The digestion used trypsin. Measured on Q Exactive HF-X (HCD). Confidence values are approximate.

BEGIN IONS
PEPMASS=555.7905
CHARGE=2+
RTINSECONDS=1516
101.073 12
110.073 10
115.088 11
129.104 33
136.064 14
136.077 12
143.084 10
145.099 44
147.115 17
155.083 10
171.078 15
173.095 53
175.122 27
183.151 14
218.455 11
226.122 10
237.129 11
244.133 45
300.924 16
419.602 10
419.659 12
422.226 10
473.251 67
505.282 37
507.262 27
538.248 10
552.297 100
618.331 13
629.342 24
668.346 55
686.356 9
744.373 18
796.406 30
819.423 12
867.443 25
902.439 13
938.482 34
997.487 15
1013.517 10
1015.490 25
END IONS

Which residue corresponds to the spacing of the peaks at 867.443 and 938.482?
The step is 71.039; alanine (A) has residue mass 71.037 and matches it.

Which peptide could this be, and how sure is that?
TAAAQYGATTR (confident, 99%)

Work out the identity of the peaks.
{"175.12": "y1", "505.28": "y5", "668.35": "y6", "796.41": "y7", "867.44": "y8", "938.48": "y9", "173.10": "b2", "244.13": "b3", "155.08": "b2-18", "226.12": "b3-18", "145.10": "a2", "115.09": "internal AA-28", "143.08": "internal AA", "101.07": "imm(Q)", "136.08": "imm(Y)"}

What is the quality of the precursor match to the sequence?
The mass error is +17.9 ppm, as the calculated m/z is 555.7805.